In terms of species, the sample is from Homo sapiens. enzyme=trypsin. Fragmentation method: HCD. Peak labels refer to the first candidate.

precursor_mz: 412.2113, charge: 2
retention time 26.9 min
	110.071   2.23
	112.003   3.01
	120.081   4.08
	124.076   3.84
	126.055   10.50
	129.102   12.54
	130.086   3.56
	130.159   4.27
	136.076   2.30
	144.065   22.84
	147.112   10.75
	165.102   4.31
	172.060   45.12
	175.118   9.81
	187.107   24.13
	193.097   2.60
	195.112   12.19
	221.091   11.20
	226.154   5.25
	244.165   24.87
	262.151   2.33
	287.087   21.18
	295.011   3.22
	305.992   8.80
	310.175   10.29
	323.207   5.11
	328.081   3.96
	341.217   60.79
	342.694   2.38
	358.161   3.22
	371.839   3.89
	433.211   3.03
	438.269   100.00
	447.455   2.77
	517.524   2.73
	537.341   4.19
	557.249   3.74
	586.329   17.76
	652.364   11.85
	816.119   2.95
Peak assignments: y1-H2O (129.102), y1-NH3 (130.086), a1 (144.065), y1 (147.112), b1 (172.060), PP internal (195.112), y2-H2O (226.154), y2 (244.165), b2 (287.087), y3-H2O (323.207), y3 (341.217), a3 (358.161), y4 (438.269), y5 (537.341), y6 (652.364)
Sequence: (ac)-EDVPPPK
Certainty: 0.99
Other candidates: none
Modifications: acetylation on the N-terminus
Theoretical neutral mass: 822.4123 Da
Mass error: -5.2 ppm
Explained intensity: 70%
Bond coverage: 6 of 6
Protein: Coxsackievirus and adenovirus receptor (CXADR, P78310)
Protein positions: 279-285